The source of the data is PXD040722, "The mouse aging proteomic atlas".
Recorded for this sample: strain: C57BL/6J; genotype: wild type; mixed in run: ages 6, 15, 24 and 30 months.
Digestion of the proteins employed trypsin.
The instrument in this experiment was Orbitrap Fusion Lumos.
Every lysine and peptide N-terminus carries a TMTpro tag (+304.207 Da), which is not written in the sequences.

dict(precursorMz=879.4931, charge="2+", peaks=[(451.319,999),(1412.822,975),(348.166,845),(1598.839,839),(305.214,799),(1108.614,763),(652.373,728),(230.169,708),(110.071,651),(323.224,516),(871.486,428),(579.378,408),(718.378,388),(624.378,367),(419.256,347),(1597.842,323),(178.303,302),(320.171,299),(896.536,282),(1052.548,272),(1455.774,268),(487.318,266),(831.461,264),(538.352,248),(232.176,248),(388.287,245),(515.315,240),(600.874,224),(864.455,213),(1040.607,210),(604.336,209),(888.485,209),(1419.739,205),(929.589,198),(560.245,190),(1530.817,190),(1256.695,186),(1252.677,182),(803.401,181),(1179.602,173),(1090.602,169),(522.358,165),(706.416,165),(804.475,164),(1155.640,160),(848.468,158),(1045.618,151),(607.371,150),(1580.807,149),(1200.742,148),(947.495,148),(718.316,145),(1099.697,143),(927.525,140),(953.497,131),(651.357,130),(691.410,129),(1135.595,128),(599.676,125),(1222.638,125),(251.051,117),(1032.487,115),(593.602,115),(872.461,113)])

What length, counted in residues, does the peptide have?
11 residues.

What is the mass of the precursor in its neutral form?
Computed: 1756.972 Da. Method: (m/z − 1.00728) × 2.

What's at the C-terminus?
K, lysine.

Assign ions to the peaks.
whole tag at 305.214 | b1 at 419.256 | y1 at 451.319 | y2 at 522.358 | y3 at 579.378 | b3 at 604.336 | b4 at 718.378 | b5 at 831.461 | b6 at 888.485 | y6 at 927.525 | y7 at 1040.607 | b8 at 1179.602

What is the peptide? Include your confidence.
{"NGQNLGYQGAK": 0.99}

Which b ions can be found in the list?
b1, b3, b4, b5, b6 and b8.

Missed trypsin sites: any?
No missed cleavages.